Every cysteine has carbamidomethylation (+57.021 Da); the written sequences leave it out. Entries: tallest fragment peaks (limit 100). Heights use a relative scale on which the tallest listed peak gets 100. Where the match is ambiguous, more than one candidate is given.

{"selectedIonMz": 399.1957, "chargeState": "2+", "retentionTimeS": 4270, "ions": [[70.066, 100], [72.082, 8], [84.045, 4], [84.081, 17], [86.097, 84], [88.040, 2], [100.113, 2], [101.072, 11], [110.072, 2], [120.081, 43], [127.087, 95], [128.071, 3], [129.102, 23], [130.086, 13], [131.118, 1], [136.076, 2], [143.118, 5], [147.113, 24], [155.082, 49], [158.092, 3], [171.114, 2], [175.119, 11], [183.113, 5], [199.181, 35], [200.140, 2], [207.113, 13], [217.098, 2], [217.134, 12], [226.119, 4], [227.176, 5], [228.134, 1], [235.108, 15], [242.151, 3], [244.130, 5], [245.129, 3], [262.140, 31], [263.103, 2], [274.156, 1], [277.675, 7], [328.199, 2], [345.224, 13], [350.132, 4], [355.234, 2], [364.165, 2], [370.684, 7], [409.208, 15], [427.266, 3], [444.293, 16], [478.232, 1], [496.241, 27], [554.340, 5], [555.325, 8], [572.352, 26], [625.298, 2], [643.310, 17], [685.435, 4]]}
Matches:
1. GPFSFDK (confident)
Molecular formula: C38H52N8O11 | Error: +1.6 ppm | Matched intensity: 65% | Cleavages seen: 6 of 6 | Organism: Glycine max | Observed mass: 796.377 Da | Order not shown by the fragments: none
Assigned peaks: 70.07: P immonium; 127.09: a2; 155.08: b2; 120.08: F immonium; 262.14: y2; 496.24: y4; 147.11: y1; 129.10: y1-H2O; 643.31: y5; 84.08: K-NH3 immonium; 235.11: int. FS; 409.21: y3; 207.11: int. FS-CO; 130.09: y1-NH3; 217.13: int. PF-CO; 370.68: y6^2; 244.13: y2-H2O; 350.13: int. SFD; 245.13: int. PF; 263.10: int. FD; 625.30: y5-H2O; 217.10: int. FS-H2O; 88.04: D immonium; 274.16: a3; 478.23: y4-H2O

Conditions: The sample comes from Glycine max. Proteolysis: trypsin. Mass spectrometer: Q Exactive HF.